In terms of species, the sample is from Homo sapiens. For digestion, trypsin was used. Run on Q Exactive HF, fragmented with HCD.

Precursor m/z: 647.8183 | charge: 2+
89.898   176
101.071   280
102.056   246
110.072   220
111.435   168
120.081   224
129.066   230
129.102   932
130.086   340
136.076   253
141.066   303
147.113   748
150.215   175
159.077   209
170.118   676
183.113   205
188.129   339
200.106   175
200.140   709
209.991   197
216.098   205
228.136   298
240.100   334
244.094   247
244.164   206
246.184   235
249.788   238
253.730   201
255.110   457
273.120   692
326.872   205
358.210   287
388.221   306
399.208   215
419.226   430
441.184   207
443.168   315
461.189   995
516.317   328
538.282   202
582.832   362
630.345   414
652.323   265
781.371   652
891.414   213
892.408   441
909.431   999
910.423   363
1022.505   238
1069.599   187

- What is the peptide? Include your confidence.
  GTNIQENEYVK (confidence 0.99)

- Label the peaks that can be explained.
  y1 = 147.113, y2 = 246.184, y4 = 538.282, y5 = 652.323, y6 = 781.371, y7 = 909.431, y8 = 1022.505, b2 = 159.077, b3 = 273.120, y1-H2O = 129.102, y1-NH3 = 130.086, y7-H2O = 891.414, y7-NH3 = 892.408, b2-H2O = 141.066, b3-H2O = 255.110, imm. Q = 101.071, imm. E = 102.056, imm. Y = 136.076

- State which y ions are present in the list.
  y1, y2, y4, y5, y6, y7 and y8.

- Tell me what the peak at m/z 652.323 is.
  The peak at m/z 652.323 belongs to y5, i.e. the last 5 residues (NEYVK), charge 1+.

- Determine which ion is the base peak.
  m/z 909.431 is identified as y7, representing the last 7 residues (QENEYVK), charge 1+.